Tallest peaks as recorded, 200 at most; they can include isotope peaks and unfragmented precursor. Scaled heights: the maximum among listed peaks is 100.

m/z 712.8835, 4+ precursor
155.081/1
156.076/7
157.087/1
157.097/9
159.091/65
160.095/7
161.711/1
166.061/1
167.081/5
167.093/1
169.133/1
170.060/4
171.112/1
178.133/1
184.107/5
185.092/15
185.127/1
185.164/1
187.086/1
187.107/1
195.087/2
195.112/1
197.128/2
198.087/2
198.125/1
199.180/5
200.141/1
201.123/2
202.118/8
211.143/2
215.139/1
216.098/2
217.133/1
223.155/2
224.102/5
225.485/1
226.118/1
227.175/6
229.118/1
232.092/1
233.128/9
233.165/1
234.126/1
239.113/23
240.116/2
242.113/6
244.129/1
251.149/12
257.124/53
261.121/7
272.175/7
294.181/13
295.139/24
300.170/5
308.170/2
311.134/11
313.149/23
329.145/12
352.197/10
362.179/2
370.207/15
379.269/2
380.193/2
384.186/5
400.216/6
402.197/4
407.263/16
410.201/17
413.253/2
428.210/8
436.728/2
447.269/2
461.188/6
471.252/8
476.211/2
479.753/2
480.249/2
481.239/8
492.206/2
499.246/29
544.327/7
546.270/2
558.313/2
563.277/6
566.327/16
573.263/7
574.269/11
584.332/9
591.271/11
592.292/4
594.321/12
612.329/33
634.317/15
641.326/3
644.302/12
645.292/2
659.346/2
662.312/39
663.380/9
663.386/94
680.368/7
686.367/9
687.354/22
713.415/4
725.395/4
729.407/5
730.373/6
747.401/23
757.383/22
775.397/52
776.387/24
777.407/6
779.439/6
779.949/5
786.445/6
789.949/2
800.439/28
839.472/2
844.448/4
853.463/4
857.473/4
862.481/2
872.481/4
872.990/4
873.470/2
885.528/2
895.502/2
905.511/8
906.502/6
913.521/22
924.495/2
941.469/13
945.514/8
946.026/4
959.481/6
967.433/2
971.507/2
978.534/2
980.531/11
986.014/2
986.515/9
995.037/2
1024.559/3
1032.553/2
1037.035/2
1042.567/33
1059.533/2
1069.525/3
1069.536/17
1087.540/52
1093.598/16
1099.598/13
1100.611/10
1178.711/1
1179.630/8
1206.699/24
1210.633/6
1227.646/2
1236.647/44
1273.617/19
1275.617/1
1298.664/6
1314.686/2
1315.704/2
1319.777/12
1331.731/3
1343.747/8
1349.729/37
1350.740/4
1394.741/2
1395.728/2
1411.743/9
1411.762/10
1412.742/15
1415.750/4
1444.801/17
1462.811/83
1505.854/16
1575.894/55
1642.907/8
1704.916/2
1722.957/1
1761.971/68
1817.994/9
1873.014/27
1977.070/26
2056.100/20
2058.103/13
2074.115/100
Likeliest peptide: YPSGSVALPSQWLLIGHHELPPVLHT 0.95
Modified residues: none
Elemental formula: C134H202N34O35
Calculated monoisotopic mass: 2847.5072 Da
Error: -0.8 ppm
Backbone bonds with an ion: 20 of 25
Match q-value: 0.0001
Precursor neutral mass: 2847.505 Da
Cleavage: one end was not made by the enzyme
Order not shown by the fragments: Y1-P2, S3-S5, P22-V23, H25-T26
Assignments: 2074.115 (y18) | 1462.811 (y13) | 1761.971 (y15) | 159.091 (immonium W) | 1575.894 (y14) | 257.124 (y2) | 1087.540 (b11) | 775.397 (b8) | 1236.647 (y11) | 662.312 (b7) | 1349.729 (y12) | 1042.567 (y9) | 499.246 (internal PSGSVA) | 1873.014 (y16-NH3) | 1977.070 (y17) | 295.139 (internal PSQ-H2O) | 313.149 (internal PSQ) | 747.401 (a8) | 239.113 (y2-H2O) | 757.383 (b8-H2O) | 2056.100 (y18-H2O) | 1273.617 (b12) | 1444.801 (y13-H2O) | 1069.536 (b11-H2O) | 566.327 (y5) | 407.263 (internal LPPV) | 634.317 (a7) | 185.092 (internal PS) | 370.207 (y3) | 941.469 (b10-H2O) | 294.181 (internal PPV) | 644.302 (b7-H2O) | 329.145 (internal PSGS) | 251.149 (internal LH) | 591.271 (b6) | 980.531 (y17-NH3 2+) | 352.197 (y3-H2O) | 663.380 (y6) | 157.097 (internal PS-CO) | 233.128 (a2) | 428.210 (internal PSGSV) | 1179.630 (y10) | 905.511 (y8) | 945.514 (y16 2+) | 261.121 (b2) | 160.095 (immonium W isotope) | 573.263 (b6-H2O) | 272.175 (internal WL-CO) | 779.439 (y14-H2O 2+) | 959.481 (b10) | 461.188 (internal GHHE) | 227.175 (internal LL) | 786.445 (y21 3+) | 242.113 (internal PSG) | 563.277 (a6) | 167.081 (internal PS-H2O) | 300.170 (internal WL) | 224.102 (internal PSG-H2O) | 199.180 (internal LL-CO) | 872.990 (y15-H2O 2+ isotope) | 872.481 (y15-H2O 2+) | 1350.740 (y12 isotope) | 725.395 (internal PSQWLL) | 1024.559 (y9-H2O) | 362.179 (internal HEL-H2O) | 413.253 (internal WLL) | 308.170 (internal IGH) | 380.193 (internal HEL) | 223.155 (internal LH-CO) | 447.269 (internal PVLH) | 492.206 (b5) | 240.116 (y2-H2O isotope) | 195.087 (internal GH) | 211.143 (internal LP) | 1037.035 (b19 2+) | 216.098 (internal SQ) | 197.128 (internal PV) | 198.087 (internal SQ-H2O) | 195.112 (internal PP) | 232.092 (internal SGS) | 167.093 (internal GH-CO) | 185.127 (internal AL) | 226.118 (internal GSV-H2O) | 187.107 (internal SV) | 171.112 (internal VA) | 169.133 (internal PV-CO) | 244.129 (internal GSV)

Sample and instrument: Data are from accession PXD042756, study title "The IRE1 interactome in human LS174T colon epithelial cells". Organism of origin: Homo sapiens. The sample: strain: LS174T; material: colon epithelial cell line. Peptides were generated by digestion with trypsin. Instrument | Q Exactive. Fragment m/z values are singly charged equivalents where a charge could be assigned, and as recorded otherwise.